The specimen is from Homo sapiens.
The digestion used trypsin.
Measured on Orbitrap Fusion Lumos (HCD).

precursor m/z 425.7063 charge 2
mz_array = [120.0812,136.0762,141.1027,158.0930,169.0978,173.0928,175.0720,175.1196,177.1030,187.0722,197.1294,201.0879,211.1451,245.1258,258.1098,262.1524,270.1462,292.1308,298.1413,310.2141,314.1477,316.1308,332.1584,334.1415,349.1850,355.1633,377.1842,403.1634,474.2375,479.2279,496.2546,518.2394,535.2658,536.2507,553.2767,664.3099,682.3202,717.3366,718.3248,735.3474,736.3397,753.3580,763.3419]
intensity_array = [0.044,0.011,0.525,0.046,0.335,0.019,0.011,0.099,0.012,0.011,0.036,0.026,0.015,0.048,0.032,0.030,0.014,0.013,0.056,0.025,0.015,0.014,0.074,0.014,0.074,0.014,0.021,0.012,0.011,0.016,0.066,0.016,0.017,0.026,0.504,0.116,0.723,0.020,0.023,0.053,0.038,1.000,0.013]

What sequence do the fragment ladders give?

Precursor (2+) at m/z 425.7063: neutral mass 849.398 Da.

y ions: C-terminus first, starting mass water plus a proton (19.018):
y1 175.1196: +156.1018 = R
y2 262.1524: +87.0328 = S
y3 349.1850: +87.0326 = S
y4 496.2546: +147.0696 = F
y5 553.2767: +57.0221 = G
y6 682.3202: +129.0435 = E
y7 753.3580: +71.0378 = A
From the final y ion to the full peptide (MH+): 97.05 = P

Series: b; read from: N-terminus; start: a proton (1.007):
b2 169.0978: +168.0905 = possibly A + P (order not shown)
b3 298.1413: +129.0435 = E
b4 355.1633: +57.0220 = G

Calculated mass 849.398 Da; matched peptide PAEGFSSR.

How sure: 99%
Peak labels:
- imm F, 120.0812
- a2, 141.1027
- y1-NH3, 158.0930
- b2, 169.0978
- internal-AE-CO, 173.0928
- internal-SS, 175.0720
- y1, 175.1196
- internal-EG, 187.0722
- internal-AE, 201.0879
- y2-NH3, 245.1258
- internal-AEG, 258.1098
- y2, 262.1524
- a3, 270.1462
- internal-GFS, 292.1308
- b3, 298.1413
- internal-EGF-H2O, 316.1308
- y3-NH3, 332.1584
- internal-EGF, 334.1415
- y3, 349.1850
- b4, 355.1633
- y7++, 377.1842
- y4-NH3, 479.2279
- y4, 496.2546
- y5-H2O, 535.2658
- y5-NH3, 536.2507
- y5, 553.2767
- y6-H2O, 664.3099
- y6, 682.3202
- y7-H2O, 735.3474
- y7, 753.3580